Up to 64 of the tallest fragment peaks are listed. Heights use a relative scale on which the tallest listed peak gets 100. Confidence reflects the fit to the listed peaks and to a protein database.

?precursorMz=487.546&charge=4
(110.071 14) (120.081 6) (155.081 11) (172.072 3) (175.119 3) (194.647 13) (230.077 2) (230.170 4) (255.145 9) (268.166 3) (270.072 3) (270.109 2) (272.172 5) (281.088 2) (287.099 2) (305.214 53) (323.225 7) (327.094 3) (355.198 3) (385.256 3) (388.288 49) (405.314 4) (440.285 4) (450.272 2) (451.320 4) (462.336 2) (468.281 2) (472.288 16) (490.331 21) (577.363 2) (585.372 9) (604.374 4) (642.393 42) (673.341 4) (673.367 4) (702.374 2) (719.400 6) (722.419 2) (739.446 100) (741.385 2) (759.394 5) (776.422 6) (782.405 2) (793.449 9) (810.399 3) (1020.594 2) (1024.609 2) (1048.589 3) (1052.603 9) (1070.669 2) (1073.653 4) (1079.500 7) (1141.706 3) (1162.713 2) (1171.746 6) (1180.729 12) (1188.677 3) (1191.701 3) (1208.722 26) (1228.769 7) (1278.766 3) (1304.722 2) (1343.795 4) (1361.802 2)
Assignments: 175.119 = y1 +R | 272.172 = y2 +P | 385.256 = y3 +L | 472.288 = y4 +S | 585.372 = y5 +L | 642.393 = y6 +G | 739.446 = y7 +P | 1171.746 = y8 +K(tmtpro) | 1228.769 = y9 +G | 1343.795 = y10 +D | 490.331 = b2 +K(tmtpro)G | 604.374 = b3 +N | 719.400 = b4 +D | 776.422 = b5 +G | 1208.722 = b6 +K(tmtpro) | 255.145 = y2-NH3 | 722.419 = y7-NH3 | 702.374 = b4-NH3 | 759.394 = b5-NH3 | 1191.701 = b6-NH3 | 405.314 = a1 | 462.336 = a2 | 1180.729 = a6 | 155.081 = int(PG) | 172.072 = int(GN) | 230.077 = int(ND) | 268.166 = int(PGL) | 287.099 = int(GND) | 355.198 = int(PGLS) | 468.281 = int(PGLSL) | 305.214 = whole tag
Sequences that fit:
1) K(tmtpro)GNDGK(tmtpro)PGLSLPR | 80%
2) (tmtpro)-KGNDGK(tmtpro)PGLSLPR | 15%
The site of the modification is ambiguous.
From protein: Cortactin-binding protein 2 (Cttnbp2, Q2IBD4) | Neutral mass: 1946.155 Da

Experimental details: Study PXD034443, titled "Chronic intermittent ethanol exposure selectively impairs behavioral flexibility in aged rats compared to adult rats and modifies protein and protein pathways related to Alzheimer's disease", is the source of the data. The sample comes from Rattus norvegicus. Sample details: material: hippocampus; time: young adult (8 weeks old at start); tmt mix: ethanol gavage and water gavage rats; fraction: 9. Proteins were digested with trypsin. What were the spectra measured on? Q Exactive HF.